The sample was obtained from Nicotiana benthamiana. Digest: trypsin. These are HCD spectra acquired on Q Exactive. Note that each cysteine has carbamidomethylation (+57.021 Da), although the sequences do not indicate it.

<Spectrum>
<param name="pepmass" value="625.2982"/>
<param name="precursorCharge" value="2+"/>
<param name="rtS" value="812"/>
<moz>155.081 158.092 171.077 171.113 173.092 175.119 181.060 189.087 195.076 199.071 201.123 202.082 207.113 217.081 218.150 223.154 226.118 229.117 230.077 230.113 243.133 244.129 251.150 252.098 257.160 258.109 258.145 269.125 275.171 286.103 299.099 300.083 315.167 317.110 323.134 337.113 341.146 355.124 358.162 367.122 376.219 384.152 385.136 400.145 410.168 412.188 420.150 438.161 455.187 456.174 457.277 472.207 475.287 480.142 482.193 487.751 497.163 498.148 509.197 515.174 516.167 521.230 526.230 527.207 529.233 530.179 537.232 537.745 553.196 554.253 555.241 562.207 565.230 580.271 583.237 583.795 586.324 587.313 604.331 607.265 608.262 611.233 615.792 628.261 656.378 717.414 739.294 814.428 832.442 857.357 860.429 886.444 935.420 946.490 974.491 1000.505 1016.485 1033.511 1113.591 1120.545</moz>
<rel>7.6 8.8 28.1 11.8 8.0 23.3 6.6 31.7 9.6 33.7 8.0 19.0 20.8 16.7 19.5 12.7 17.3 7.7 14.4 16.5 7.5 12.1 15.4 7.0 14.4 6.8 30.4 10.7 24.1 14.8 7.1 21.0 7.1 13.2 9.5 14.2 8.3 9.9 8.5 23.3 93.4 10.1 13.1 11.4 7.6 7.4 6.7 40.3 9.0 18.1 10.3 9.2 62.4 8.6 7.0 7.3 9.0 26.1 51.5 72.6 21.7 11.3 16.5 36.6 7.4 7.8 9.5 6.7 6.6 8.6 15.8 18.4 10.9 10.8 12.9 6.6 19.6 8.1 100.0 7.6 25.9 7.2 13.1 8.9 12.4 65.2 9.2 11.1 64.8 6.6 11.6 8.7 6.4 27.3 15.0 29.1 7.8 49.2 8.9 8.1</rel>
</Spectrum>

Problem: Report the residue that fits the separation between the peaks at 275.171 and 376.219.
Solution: Gap 101.048: threonine (T), residue mass 101.048.

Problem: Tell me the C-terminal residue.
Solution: Lysine [K].

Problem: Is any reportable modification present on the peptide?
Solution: No reportable modification.

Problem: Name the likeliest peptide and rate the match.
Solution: ESSNDLEVTQK - 99%

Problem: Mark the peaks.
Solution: 189.087: a2, 199.071: b2-H2O, 201.123: int. VT, 202.082: int. SN, 217.081: b2, 229.117: int. DL, 230.077: int. ND, 230.113: int. TQ, 243.133: int. LE, 257.160: y2-H2O, 258.145: y2-NH3, 275.171: y2, 286.103: b3-H2O, 299.099: int. SND-H2O, 317.110: int. SND, 358.162: int. DLE, 376.219: y3, 400.145: b4-H2O, 457.277: y4-H2O, 472.207: int. NDLE, 475.287: y4, 515.174: b5-H2O, 586.324: y5-H2O, 604.331: y5, 628.261: b6-H2O, 717.414: y6, 814.428: y7-H2O, 832.442: y7, 857.357: b8-NH3, 946.490: y8, 1016.485: y9-NH3, 1033.511: y9, 1120.545: y10

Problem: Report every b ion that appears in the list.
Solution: b2.

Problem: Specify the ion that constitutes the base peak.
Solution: m/z 604.331 = y5; the last 5 residues (EVTQK), charge 1+.

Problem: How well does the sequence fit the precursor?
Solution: By calculation the m/z is 625.2990, which means an error of -1.2 ppm.

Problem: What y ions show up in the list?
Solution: y2, y3, y4, y5, y6, y7, y8, y9 and y10.